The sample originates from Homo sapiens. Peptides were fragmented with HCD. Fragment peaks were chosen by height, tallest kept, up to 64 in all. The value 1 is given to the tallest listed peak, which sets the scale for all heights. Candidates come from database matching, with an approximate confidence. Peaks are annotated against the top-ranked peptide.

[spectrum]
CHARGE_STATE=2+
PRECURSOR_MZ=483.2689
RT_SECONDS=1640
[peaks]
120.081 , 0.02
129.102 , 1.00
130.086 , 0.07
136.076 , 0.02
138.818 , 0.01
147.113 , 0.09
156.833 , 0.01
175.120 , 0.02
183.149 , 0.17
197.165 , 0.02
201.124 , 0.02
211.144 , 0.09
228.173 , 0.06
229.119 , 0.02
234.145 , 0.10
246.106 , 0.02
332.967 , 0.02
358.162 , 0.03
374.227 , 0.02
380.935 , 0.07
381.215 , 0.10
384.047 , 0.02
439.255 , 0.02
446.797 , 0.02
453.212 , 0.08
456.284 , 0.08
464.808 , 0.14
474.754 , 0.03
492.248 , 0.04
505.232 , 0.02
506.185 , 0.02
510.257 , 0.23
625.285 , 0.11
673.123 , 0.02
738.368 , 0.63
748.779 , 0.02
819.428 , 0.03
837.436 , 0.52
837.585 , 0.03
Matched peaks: y_1 +K = 147.113, y_2 +S = 234.145, y_3 +F = 381.215, y_4 +E = 510.257, y_5 +D = 625.285, y_6 +L = 738.368, y_7 +V = 837.436, b_2 +KV = 228.173, b_4 +LD = 456.284, b_7 +EFS = 819.428, y_1-H2O = 129.102, y_1-NH3 = 130.086, y_4-H2O = 492.248, b_2-NH3 = 211.144, b_4-NH3 = 439.255, precursor-NH3^2 = 474.754, LD-CO internal = 201.124, LD internal = 229.119, LDE internal = 358.162, LDEF internal = 505.232, F immonium = 120.081
Ranked matches:
#1 KVLDEFSK - 99%
Modifications: none; Formula: C44H72N10O14; Calculated mass: 964.5229 Da; Protein match: Synaptobrevin homolog YKT6 (YKT6, O15498); Position in protein: 96-103; Organism: Homo sapiens; Stretches of unproven order: none